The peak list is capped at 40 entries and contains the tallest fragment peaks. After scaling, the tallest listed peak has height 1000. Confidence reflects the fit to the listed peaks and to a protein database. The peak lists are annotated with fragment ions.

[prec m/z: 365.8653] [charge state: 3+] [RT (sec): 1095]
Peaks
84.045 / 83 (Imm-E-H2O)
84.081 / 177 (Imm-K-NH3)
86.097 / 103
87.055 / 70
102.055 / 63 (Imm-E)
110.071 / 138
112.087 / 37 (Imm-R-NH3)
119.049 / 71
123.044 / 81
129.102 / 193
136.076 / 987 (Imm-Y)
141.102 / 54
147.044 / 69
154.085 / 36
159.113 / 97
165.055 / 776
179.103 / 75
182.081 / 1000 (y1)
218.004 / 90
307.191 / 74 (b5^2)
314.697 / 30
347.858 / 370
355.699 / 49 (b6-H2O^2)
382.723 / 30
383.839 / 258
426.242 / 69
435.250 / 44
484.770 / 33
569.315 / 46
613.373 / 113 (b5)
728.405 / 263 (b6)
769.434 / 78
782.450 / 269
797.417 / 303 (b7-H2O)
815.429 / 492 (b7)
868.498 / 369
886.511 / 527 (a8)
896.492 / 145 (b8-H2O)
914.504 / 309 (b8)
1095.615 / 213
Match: RKKEADSVY
ID confidence: confident, 99%
Also possible: -
Molecular formula: C47H78N14O16
Calculated monoisotopic mass: 1094.5720 Da
Precursor error: +1.9 ppm
Explained intensity: 56%
Protein: Protein SON (SON, P18583)
Order not fixed by the main ion series: R1-A5

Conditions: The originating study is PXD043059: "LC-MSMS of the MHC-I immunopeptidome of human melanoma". The sample derives from Homo sapiens. The sample: extract: MHC class I immunoprecipitated peptides. The peptides went into the measurement without being digested by a protease. Data acquired on orbitrap.